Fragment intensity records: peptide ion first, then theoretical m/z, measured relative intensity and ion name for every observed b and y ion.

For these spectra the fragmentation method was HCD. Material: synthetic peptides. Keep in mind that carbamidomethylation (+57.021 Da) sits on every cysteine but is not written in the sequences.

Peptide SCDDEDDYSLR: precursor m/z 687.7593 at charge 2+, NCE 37
175.119	460	y1
248.070	450	b2
288.203	150	y2
363.097	110	b3
375.235	310	y3
478.124	50	b4
538.298	999	y4
653.325	599	y5
768.352	460	y6
897.395	430	y7
1012.422	460	y8
1127.449	729	y9

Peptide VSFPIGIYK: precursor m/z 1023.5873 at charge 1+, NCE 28
147.113	20	y1
310.176	110	y2
334.176	40	b3
423.260	90	y3
431.229	70	b4
480.282	440	y4
544.313	110	b5
593.366	20	y5
601.334	130	b6
690.419	999	y6
714.419	160	b7
837.487	260	y7
877.482	50	b8
924.519	80	y8

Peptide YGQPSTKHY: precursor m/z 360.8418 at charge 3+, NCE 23
182.081	70	y1
221.092	60	b2
318.161	10	y5^2
319.140	80	y2
349.151	40	b3
366.687	729	y6^2
430.717	30	y7^2
446.203	10	b4
447.235	20	y3
450.222	60	b8^2
459.227	999	y8^2
548.283	40	y4
635.315	50	y5
732.367	719	y6

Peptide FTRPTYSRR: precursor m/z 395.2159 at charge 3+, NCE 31
175.119	720	y1
203.116	23	b3^2
209.630	70	y3^2
249.123	70	b2
291.161	46	y4^2
390.212	999	y6^2
405.224	139	b3
418.252	70	y3
468.262	70	y7^2
505.264	186	b8^2
518.786	256	y8^2
581.315	23	y4
603.325	139	b5
766.388	23	b6
779.416	70	y6

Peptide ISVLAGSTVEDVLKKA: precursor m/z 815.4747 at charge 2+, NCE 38
201.123	957	b2
218.150	531	y2
300.192	999	b3
346.245	468	y3
413.276	106	b4
459.329	298	y4
558.397	213	y5
573.822	42	y11^2
609.340	64	y12^2
665.882	42	y13^2
673.424	128	y6
802.467	149	y7
901.535	85	y8
1002.583	85	y9
1089.615	85	y10
1146.636	425	y11
1217.674	383	y12
1330.758	170	y13
1429.826	21	y14

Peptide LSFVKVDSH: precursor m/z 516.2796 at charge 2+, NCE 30
156.077	379	y1
201.123	241	b2
243.109	586	y2
293.153	34	y5^2
342.687	69	y6^2
348.192	207	b3
358.136	138	y3
416.222	723	y7^2
447.260	103	b4
457.204	276	y4
459.738	999	y8^2
585.299	586	y5
674.424	69	b6
684.367	413	y6
789.451	310	b7
831.436	344	y7
876.483	103	b8
918.468	241	y8

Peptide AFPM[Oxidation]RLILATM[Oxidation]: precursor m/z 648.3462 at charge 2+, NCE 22
166.053	160	y1
219.113	70	b2
267.101	270	y2
338.138	190	y3
451.222	130	y4
479.781	10	b8^2
515.299	30	b9^2
539.293	999	y9^2
564.306	20	y5
565.823	40	b10^2
612.828	40	y10^2
732.386	20	b6
845.470	130	b7
958.554	160	b8
1029.591	150	b9
1077.579	120	y9
1130.639	60	b10

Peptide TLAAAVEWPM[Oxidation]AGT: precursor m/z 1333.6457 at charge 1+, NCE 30
215.139	30	b2
286.176	60	b3
357.213	80	b4
395.159	50	y4
428.250	60	b5
492.212	999	y5
527.319	100	b6
656.361	160	b7
678.292	280	y6
842.441	100	b8
939.493	40	b9

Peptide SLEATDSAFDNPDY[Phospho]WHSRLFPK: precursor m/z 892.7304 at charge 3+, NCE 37
147.113	190	y1
201.123	999	b2
244.166	779	y2
330.166	470	b3
391.234	130	y3
401.203	70	b4
504.318	60	y4
657.313	100	y9^2
660.419	110	y5
747.451	330	y6
763.353	390	y11^2
820.375	180	y12^2
877.888	70	y13^2
884.510	460	y7
951.422	70	y14^2
986.941	80	y15^2
1030.457	90	y16^2
1070.589	230	y8
1313.619	110	y9
1428.646	70	y10
1525.699	200	y11

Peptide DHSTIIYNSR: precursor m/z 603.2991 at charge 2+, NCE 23
175.119	10	y1
253.093	999	b2
262.151	20	y2
340.125	220	b3
376.194	50	y3
441.173	90	b4
539.257	170	y4
545.786	220	y9^2
554.257	120	b5
652.341	240	y5
667.341	70	b6
765.425	100	y6
866.473	160	y7
953.505	380	y8

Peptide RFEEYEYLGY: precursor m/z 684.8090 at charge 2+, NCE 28
182.081	559	y1
239.103	719	y2
352.187	120	y3
363.166	10	b5^2
427.688	60	b6^2
433.219	20	b3
509.219	60	b7^2
515.250	30	y4
562.262	80	b4
565.761	20	b8^2
594.272	10	b9^2
725.325	100	b5
854.368	789	b6
1017.431	999	b7
1130.515	659	b8
1187.537	340	b9